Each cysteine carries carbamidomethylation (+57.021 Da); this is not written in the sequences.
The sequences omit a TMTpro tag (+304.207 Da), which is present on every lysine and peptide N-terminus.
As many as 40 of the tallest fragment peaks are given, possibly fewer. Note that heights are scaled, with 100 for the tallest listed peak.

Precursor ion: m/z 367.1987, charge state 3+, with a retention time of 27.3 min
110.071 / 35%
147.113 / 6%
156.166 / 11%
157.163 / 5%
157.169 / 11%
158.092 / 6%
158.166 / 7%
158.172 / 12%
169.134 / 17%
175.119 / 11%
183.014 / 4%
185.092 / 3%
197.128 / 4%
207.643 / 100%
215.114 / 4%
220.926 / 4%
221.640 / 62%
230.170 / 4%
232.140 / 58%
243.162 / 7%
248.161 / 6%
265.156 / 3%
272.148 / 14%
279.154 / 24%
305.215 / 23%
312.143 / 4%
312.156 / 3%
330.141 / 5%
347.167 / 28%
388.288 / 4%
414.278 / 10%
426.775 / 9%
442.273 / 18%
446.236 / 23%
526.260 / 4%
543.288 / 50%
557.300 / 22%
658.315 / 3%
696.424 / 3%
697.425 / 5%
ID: HDPVDGR 0.99
Modified residues: only the fixed ones
Chemical formula: C40[13C]7H75N13[15N]2O15
Theoretical neutral mass: 1098.5743 Da
Backbone bonds with an ion: 6 of 6
From protein: Calcium uptake protein 1, mitochondrial (Micu1, Q8VCX5)
Position in protein: 317-323
Interpreted peaks:
110.07,imm(H)
158.09,y1-NH3
169.13,int. PV-CO
175.12,y1
197.13,int. PV
215.11,y2-NH3
221.64,b1^2+
232.14,y2
272.15,y5^2+
279.15,b2^2+
305.22,cleaved tag
312.16,int. DPV
330.14,y3-NH3
347.17,y3
414.28,a1
442.27,b1
446.24,y4
526.26,y5-NH3
543.29,y5
557.30,b2
658.32,y6

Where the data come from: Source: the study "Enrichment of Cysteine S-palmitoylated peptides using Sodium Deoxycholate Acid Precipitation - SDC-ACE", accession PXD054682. Organisms in this study: Acyrthosiphon pisum and Mus musculus. Conditions of this sample: material: tissue membrane protein fraction (pooled TMT mix of six tissues); tmt channels: kidney, heart, brain, liver, brown adipose tissue, white adipose tissue (2 replicates each), tissue mixture; extract: SDC-ACE enriched de-palmitoylated peptides; method: TMTpro labelling, high pH RP fractionation, Orbitrap Exploris 480, HCD; fraction: high pH fraction 04. Proteolysis: trypsin. Which fragmentation method? HCD.